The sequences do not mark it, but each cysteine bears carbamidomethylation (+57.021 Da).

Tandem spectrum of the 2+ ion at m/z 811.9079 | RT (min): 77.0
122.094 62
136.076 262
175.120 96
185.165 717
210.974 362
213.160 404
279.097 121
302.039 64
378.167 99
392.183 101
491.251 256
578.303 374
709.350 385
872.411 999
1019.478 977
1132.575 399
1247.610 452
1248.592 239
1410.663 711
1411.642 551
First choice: IVYDLFYMFQQR, probability 0.99
Mods: none; Calculated mass: 1621.7963 Da; Error: +3.1 ppm; Intensity explained: 83%; Protein match: Xaa-Pro dipeptidyl-peptidase-like domain-containing protein (BruAb1_0938, Q57DI2); Residues: 45-56; Protein's organism: Brucella abortus; Neutral mass: 1621.801 Da
Labelled peaks:
y1: 175.120
y4: 578.303
y5: 709.350
y6: 872.411
y7: 1019.478
y8: 1132.575
y9: 1247.610
y10: 1410.663
b2: 213.160
b4: 491.251
a2: 185.165
internal-YD: 279.097
internal-VYD: 378.167
internal-YDL: 392.183
imm(Y): 136.076

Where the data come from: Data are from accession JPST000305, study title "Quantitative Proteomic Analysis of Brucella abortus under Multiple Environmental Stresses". Origin (species): Brucella abortus. Sample details: strain: 104-M; material: cells. Proteins were cut into peptides with trypsin. Analysis was carried out on Q Exactive.